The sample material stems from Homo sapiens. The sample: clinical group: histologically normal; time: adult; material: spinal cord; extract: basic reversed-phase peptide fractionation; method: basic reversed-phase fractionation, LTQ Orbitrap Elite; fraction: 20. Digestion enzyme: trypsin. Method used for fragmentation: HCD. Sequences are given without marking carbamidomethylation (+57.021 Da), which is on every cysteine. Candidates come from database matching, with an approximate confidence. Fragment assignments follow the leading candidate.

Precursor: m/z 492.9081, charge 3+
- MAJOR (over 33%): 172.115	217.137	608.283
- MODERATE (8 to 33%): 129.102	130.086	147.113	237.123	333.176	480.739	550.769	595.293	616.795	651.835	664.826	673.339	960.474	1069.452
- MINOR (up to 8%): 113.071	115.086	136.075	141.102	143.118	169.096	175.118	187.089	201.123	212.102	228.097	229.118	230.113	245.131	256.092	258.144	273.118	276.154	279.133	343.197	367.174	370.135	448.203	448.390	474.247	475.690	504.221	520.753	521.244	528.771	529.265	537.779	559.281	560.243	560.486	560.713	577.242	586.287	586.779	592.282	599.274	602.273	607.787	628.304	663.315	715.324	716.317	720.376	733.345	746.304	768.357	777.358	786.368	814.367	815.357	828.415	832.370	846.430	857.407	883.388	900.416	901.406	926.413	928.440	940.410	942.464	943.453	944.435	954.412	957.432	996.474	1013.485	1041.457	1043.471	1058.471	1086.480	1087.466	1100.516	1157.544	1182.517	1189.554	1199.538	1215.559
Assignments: y(1) +K = 147.113, y(2) +E = 276.154, y(3) +G = 333.176, y(4) +D = 448.203, y(5) +E = 577.242, y(6) +R = 733.345, y(6)++ = 367.174, y(7) +L = 846.430, y(8) +N = 960.474, y(8)++ = 480.739, y(9)++ +R(cit) = 559.281, y(10)++ +D = 616.795, y(11)++ +I = 673.339, b(2) +MI = 245.131, y(1)-H2O = 129.102, y(1)-NH3 = 130.086, y(2)-H2O = 258.144, y(6)-NH3 = 716.317, y(7)-H2O = 828.415, y(8)-H2O = 942.464, y(8)-NH3 = 943.453, y(9)-NH3++ = 550.769, y(10)-NH3 = 1215.559, y(10)-H2O++ = 607.787, y(10)-NH3++ = 608.283, y(11)-NH3++ = 664.826, b(10)-H2O++ = 592.282, a(2) = 217.137, internal ID-CO = 201.123, internal ID = 229.118, internal DR(cit) = 273.118
Candidate sequences: {"MIDR(cit)NLREDGEK": "90%", "MIDRN(deam)LREDGEK": "5%"}
Too few site-determining ions to place the modification firmly.
Theoretical neutral mass: 1475.7038 Da; Error: -0.9 ppm; Bonds covered: 11 of 11; Measured neutral mass: 1475.702 Da